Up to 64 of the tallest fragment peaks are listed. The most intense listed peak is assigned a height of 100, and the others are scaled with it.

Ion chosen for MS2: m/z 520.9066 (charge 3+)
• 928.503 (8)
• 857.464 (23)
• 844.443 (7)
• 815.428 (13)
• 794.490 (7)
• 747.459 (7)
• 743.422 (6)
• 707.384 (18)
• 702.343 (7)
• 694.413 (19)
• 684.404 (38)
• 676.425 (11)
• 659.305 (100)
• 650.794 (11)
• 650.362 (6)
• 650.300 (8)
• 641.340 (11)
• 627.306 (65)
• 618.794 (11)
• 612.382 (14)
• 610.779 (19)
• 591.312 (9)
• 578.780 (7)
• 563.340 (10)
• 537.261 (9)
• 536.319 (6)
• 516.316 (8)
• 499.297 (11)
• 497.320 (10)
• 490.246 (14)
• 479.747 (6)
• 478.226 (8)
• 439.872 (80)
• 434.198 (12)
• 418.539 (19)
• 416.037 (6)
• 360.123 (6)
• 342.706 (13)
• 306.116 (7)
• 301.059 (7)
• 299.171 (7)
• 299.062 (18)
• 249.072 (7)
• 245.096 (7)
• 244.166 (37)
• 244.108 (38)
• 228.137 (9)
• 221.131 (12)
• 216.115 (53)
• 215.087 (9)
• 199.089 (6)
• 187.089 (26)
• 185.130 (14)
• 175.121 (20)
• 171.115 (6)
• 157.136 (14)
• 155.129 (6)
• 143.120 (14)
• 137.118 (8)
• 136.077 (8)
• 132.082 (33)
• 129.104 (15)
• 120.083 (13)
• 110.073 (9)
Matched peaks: y11²⁺ 659.305, y11³⁺ 439.872, y11-CH4SO²⁺ 627.306, a2 216.115, b2 244.108, y1 175.121, y10²⁺ 610.779, y6 707.384, y11-NH3²⁺ 650.794, y9²⁺ 537.261, H immonium 110.073, Y immonium 136.077, y11-H2O²⁺ 650.300, y10-CH4SO²⁺ 578.780, y7 844.443, y4 536.319, y8²⁺ 479.747, y5 650.362, int PM[Oxidation]D 360.123
Sequences that fit:
- GWPM[Oxidation]DNHGNYVVR - near certain
Mods: oxidation on M4
Error: +2.6 ppm
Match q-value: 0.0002
Protein match: Electron transfer flavoprotein-ubiquinone oxidoreductase (Etf-QO, Q7JWF1)
Organism: Drosophila melanogaster
Precursor neutral mass: 1559.698 Da
Residues whose order the peaks leave open: G1-W2, Y10-V12

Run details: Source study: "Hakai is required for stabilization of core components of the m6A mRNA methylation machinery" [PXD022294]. organism=Drosophila melanogaster. The protease here was trypsin. Instrument used: Q Exactive Plus. Fragmentation used: HCD.